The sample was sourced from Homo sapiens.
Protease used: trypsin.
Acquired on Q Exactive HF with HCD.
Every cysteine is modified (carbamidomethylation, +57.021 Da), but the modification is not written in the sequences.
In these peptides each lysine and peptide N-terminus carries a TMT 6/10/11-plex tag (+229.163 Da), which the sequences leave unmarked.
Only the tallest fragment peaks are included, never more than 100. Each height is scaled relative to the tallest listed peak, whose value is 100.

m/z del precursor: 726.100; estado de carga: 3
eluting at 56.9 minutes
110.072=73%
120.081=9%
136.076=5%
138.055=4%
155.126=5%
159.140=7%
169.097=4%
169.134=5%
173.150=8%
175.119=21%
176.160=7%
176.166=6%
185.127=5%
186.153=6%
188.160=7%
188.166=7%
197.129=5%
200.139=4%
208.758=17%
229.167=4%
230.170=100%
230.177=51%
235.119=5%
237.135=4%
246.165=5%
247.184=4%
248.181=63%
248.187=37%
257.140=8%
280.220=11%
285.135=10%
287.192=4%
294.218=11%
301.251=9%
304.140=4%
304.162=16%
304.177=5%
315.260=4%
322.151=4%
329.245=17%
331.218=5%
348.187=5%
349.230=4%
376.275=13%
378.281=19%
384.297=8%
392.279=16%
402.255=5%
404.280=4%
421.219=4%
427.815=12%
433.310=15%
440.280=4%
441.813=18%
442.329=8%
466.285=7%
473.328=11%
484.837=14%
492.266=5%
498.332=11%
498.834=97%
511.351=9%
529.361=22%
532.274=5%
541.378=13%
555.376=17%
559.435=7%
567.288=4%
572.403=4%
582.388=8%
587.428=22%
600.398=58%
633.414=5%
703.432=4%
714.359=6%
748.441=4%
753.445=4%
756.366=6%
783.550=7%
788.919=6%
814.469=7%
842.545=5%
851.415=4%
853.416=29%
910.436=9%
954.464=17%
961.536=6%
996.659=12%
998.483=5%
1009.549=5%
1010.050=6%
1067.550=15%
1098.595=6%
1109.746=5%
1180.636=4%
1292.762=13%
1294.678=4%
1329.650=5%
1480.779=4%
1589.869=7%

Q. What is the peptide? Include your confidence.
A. KPVVNIITPSHVEER, high, 99%

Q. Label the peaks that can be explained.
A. 110.07 = immonium H, 175.12 = y1, 230.17 = whole tag, 294.22 = b1²⁺, 304.14 = int. PSH-H2O, 304.16 = y2, 322.15 = int. PSH, 392.28 = b3²⁺, 421.22 = int. PSHV, 441.81 = b4²⁺, 498.83 = b5²⁺, 532.27 = y4, 555.38 = b6²⁺, 559.44 = a1, 587.43 = b1, 756.37 = y6, 783.55 = b3, 853.42 = y7, 954.46 = y8, 996.66 = b5, 1067.55 = y9, 1109.75 = b6, 1180.64 = y10, 1294.68 = y11, 1589.87 = y14

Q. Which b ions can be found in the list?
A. b1, b3, b4, b5 and b6.

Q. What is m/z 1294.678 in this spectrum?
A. The peak at m/z 1294.678 is the ion y11, which here means the last 11 residues (NIITPSHVEER), charge 1+.